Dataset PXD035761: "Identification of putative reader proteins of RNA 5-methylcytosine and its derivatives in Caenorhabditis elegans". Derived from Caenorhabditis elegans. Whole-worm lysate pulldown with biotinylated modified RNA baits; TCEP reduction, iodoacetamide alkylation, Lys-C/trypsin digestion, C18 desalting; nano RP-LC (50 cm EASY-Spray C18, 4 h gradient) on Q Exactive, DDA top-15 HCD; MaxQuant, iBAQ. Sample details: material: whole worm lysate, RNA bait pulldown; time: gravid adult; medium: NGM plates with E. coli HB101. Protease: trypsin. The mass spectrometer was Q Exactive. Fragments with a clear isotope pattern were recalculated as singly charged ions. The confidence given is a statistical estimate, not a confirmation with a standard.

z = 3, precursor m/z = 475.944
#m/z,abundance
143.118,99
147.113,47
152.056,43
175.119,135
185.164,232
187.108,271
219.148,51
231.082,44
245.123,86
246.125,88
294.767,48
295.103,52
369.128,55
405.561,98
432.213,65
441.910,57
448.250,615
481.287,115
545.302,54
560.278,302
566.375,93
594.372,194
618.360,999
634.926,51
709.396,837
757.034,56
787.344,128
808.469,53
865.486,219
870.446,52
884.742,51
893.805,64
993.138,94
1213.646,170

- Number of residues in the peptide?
  Residue count: 14.

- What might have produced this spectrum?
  {"GVRPAIN[+0.9840]VGLSVSR": "99%"}

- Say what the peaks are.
  m/z 175.119: y1
m/z 448.250: y4
m/z 618.360: y6
m/z 481.287: b5
m/z 594.372: b6
m/z 709.396: b7
m/z 808.469: b8
m/z 865.486: b9
m/z 245.123: y2-NH3
m/z 566.375: a6
m/z 187.108: int. SV

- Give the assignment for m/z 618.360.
  Identity of m/z 618.360: y6 - the last 6 residues (GLSVSR), charge 1+.